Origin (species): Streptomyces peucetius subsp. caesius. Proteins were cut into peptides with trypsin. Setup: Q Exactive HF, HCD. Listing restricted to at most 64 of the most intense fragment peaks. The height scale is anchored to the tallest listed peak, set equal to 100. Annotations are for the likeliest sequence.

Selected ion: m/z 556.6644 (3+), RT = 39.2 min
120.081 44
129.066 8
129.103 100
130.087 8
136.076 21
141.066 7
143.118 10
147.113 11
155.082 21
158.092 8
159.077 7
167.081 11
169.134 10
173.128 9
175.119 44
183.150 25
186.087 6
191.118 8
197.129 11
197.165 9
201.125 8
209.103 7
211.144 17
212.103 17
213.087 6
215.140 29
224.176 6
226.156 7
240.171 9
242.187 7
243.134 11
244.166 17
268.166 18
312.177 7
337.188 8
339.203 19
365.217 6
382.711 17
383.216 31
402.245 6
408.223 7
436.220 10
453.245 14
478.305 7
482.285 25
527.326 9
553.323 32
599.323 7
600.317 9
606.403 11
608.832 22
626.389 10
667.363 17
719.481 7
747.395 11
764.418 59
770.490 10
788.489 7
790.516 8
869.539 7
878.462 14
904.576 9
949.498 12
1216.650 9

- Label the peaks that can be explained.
  175.119  y(1)
312.177  y(2)
383.216  y(3)
482.285  y(4)
553.323  y(5)
667.363  y(6)
764.418  y(7)
382.711  y(7) 2+
878.462  y(8)
949.498  y(9)
1216.650  y(12)
608.832  y(12) 2+
242.187  b(2)
606.403  b(6)
719.481  b(7)
790.516  b(8)
158.092  y(1)-NH3
747.395  y(7)-NH3
600.317  y(12)-NH3 2+
224.176  b(2)-H2O
268.166  internal LPG
339.203  internal PGIA
365.217  internal PLPG
453.245  internal PGIAN
478.305  internal PLPGI

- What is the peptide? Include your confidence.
  KLPLPGIANPNAVAHR
Certainty: 99%

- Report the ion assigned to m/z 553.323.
  Ion: y(5). m/z: 553.323. Corresponds to the last 5 residues (AVAHR), charge 1+.

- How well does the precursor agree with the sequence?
  The theoretical value, m/z 556.6616, yields a relative error of +4.9 ppm.